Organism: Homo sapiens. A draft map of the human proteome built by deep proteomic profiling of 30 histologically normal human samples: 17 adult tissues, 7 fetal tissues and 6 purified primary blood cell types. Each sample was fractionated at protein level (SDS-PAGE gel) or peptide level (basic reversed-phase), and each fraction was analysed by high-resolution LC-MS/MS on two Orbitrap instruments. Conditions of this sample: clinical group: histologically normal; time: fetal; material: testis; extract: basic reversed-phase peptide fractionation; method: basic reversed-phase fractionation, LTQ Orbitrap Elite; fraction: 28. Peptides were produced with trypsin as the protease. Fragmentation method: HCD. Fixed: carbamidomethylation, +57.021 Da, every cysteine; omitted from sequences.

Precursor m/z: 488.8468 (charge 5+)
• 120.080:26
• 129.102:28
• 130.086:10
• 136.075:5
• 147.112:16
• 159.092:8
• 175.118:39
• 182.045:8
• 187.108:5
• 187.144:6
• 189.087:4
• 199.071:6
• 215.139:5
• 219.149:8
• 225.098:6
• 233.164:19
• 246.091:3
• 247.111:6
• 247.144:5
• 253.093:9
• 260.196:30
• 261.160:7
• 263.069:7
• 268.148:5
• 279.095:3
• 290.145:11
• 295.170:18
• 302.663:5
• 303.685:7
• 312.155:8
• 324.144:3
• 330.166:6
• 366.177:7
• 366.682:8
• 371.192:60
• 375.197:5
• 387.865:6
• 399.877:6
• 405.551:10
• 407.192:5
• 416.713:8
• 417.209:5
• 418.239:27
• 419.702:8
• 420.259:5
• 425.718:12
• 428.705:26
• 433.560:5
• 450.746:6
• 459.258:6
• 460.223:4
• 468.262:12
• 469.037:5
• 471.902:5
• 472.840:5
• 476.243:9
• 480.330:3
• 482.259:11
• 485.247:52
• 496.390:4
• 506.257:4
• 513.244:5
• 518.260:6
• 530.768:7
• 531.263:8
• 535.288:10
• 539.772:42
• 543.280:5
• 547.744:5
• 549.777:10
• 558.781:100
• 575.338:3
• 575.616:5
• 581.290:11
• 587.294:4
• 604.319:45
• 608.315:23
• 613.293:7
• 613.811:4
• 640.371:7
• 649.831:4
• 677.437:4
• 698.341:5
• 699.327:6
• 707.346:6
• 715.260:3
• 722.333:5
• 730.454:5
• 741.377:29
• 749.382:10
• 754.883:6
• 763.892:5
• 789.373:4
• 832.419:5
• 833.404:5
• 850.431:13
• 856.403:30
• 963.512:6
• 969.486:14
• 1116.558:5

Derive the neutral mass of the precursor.
2439.198 Da [(m/z − 1.00728) × 5].

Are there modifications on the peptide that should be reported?
Yes, the following: oxidation on M10.

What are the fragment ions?
* 175.118 = y(1) +R
* 290.145 = y(2) +D
* 418.239 = y(3) +K
* 604.319 = y(4) +W
* 302.663 = y(4)++
* 741.377 = y(5) +H
* 371.192 = y(5)++
* 856.403 = y(6) +D
* 428.705 = y(6)++
* 969.486 = y(7) +L
* 485.247 = y(7)++
* 1116.558 = y(8) +F
* 558.781 = y(8)++
* 608.315 = y(9)++ +V
* 129.102 = b(2)++ +KK
* 420.259 = b(3) +Y
* 535.288 = b(4) +D
* 268.148 = b(4)++
* 749.382 = b(6) +VD
* 375.197 = b(6)++
* 850.431 = b(7) +T
* 425.718 = b(7)++
* 963.512 = b(8) +L
* 482.259 = b(8)++
* 539.772 = b(9)++ +D
* 613.293 = b(10)++ +M(ox)
* 587.294 = y(4)-NH3
* 419.702 = y(6)-H2O++
* 476.243 = y(7)-H2O++
* 549.777 = y(8)-H2O++
* 518.260 = b(4)-NH3
* 366.682 = b(6)-NH3++
* 832.419 = b(7)-H2O
* 833.404 = b(7)-NH3
* 416.713 = b(7)-H2O++
* 417.209 = b(7)-NH3++
* 530.768 = b(9)-H2O++
* 531.263 = b(9)-NH3++
* 187.144 = int. TL-CO
* 215.139 = int. TL
* 219.149 = int. VF-CO
* 225.098 = int. DH-CO
* 233.164 = int. FL-CO
* 247.111 = int. M(ox)V
* 247.144 = int. VF
* 253.093 = int. DH
* 261.160 = int. FL
* 263.069 = int. DM(ox)
* 279.095 = int. YD
* 312.155 = int. DTL-H2O
* 324.144 = int. HW
* 330.166 = int. DTL
* 366.177 = int. LDH
* 407.192 = int. KYD
* 506.257 = int. KYDV
* 513.244 = int. FLDH
* 120.080 = F immonium
* 136.075 = Y immonium
* 159.092 = W immonium

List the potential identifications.
* KKYDVDTLDM(ox)VFLDHWKDR [99%]

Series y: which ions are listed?
y1, y2, y3, y4, y5, y6, y7, y8 and y9.

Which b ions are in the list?
b2, b3, b4, b6, b7, b8, b9 and b10.